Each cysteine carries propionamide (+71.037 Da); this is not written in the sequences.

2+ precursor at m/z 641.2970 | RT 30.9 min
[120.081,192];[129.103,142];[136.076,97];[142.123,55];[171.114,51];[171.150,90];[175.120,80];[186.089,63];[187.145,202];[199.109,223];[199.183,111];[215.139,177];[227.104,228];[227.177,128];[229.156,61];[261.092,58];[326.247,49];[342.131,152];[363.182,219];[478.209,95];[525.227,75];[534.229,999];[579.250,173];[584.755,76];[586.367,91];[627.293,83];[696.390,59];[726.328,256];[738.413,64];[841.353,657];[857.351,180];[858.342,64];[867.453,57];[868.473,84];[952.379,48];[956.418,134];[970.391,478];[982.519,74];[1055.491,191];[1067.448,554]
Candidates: {"LTPEDFTDMGR": 0.99}
Modifications: none | Calculated mass: 1280.5707 Da | Error: +6.8 ppm | Explained intensity: 72% | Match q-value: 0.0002 | From protein: Protein translocase subunit SecA (secA, A0A1M6BYY3) | Residues: 715-725 | Measured neutral mass: 1280.579 Da | Order taken from the database: M9-G10
Peak identities:
mz,ion
175.12,y1
363.18,y3
478.21,y4
579.25,y5
726.33,y6
841.35,y7
970.39,y8
1067.45,y9
534.23,y9++
584.76,y10++
215.14,b2
952.38,y8-H2O
525.23,y9-H2O++
187.15,a2
171.11,internal TP-CO
199.11,internal TP
227.10,internal PE
342.13,internal PED
120.08,immonium F

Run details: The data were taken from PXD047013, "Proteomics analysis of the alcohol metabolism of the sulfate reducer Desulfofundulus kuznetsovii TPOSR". The sample was obtained from Desulfofundulus sp. TPOSR. The study asks which enzymes a newly isolated thermophilic sulfate reducer uses to oxidise methanol, since its methyl transferase operon is incomplete. Cells were grown with sulfate and methanol, ethanol or lactate as electron donor, in medium with or without cobalt and vitamin B12, and whole-cell proteomes were compared by label-free quantification. Conditions of this sample: strain: TPOSR (DSM 110707); genome: GCF_011393055.1; material: cells; treatment: lactate (20 mM) as electron donor; time: mid-exponential phase. The peptides come from proteins digested with trypsin. MS instrument: Orbitrap Exploris 480 | fragmentation: HCD.